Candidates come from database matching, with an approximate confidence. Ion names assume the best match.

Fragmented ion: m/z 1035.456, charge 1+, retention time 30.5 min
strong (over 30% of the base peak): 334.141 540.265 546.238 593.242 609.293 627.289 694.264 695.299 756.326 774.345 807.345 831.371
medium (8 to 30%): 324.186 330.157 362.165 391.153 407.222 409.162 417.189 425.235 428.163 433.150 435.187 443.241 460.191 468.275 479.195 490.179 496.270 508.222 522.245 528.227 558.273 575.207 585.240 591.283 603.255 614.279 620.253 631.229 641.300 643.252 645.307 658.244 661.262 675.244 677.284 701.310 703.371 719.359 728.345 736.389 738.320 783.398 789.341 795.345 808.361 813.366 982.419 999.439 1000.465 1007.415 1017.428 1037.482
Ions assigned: 391.153 -> y3, 417.189 -> internal LTDS, 425.235 -> b4-H2O, 433.150 -> internal TDSE, 443.241 -> b4, 460.191 -> y4-H2O, 540.265 -> b5-H2O, 558.273 -> b5, 575.207 -> y5-H2O, 627.289 -> b6-H2O, 645.307 -> b6, 694.264 -> y6, 756.326 -> b7-H2O, 774.345 -> b7, 789.341 -> y7-H2O, 807.345 -> y7, 808.361 -> y7 isotope, 813.366 -> b8-H2O, 831.371 -> b8, 1017.428 -> precursor-H2O
Top candidate: EVLTDSEGW [confident]
Chemical formula: C45H66N10O18; Matched intensity: 39%; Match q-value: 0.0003; Taxon: Homo sapiens; Observed mass: 1034.449 Da

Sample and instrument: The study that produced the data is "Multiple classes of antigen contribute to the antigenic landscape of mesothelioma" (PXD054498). Organism: Homo sapiens. Sample details: material: pleural effusion cells; clinical group: epithelioid malignant pleural mesothelioma; extract: HLA class I peptides (W6/32 immunoprecipitation). No digest: the peptides were measured without adding a protease. Mass spectrometer: Bruker Daltonics timsTOF series.